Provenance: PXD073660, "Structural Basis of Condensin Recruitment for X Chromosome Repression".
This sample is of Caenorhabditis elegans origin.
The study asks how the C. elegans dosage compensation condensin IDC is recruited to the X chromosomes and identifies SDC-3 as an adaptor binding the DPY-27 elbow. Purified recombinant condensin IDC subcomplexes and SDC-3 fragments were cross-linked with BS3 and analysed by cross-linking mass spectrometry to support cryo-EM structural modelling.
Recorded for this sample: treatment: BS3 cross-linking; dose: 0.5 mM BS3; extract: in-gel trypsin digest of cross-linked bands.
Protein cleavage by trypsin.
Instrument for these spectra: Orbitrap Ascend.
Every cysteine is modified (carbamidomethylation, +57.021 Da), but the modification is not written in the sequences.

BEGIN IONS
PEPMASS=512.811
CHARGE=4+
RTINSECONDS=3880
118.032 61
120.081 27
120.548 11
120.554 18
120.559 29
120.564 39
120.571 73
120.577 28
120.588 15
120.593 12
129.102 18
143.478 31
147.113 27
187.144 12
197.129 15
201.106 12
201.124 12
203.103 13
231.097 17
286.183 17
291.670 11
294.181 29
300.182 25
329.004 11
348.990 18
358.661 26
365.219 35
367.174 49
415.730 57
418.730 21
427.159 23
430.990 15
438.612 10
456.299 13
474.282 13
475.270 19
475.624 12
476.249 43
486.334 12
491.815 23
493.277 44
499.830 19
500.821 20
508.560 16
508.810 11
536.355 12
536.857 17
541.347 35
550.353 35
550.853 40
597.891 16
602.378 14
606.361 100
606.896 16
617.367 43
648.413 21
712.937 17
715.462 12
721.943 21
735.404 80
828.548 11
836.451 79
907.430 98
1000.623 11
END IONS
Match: ARVFKLIAVTITEIQAFK
Estimated probability: 0.99
Chemical formula: C97H162N24O24 | Theoretical neutral mass: 2047.2194 Da | Explained intensity: 50% | Bonds covered: 13 of 17 | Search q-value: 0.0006 | From protein: Condensin complex subunit capg-1 (capg-1, G5EFJ4) | Protein positions: 154-171 | Order not fixed by the main ion series: A1-F4, A8-V9
Peak annotations: 120.081: immonium F, 129.102: y1-H2O, 147.113: y1, 201.124: internal-VT, 203.103: internal-TE-CO, 231.097: internal-TE, 294.181: y2, 365.219: y3, 418.730: y7++, 438.612: b12+++, 474.282: b4, 475.270: y8++, 476.249: y4-NH3, 493.277: y4, 499.830: b9++, 508.560: prec-NH3++++, 508.810: prec-NH3++++ M+1, 541.347: b10-H2O++, 550.353: b10++, 550.853: b10++ M+1, 597.891: b11-H2O++, 602.378: b5, 606.361: y5, 606.896: b11++, 648.413: b12-H2O++, 712.937: b13-H2O++, 715.462: b6, 721.943: b13++, 735.404: y6, 828.548: b7, 836.451: y7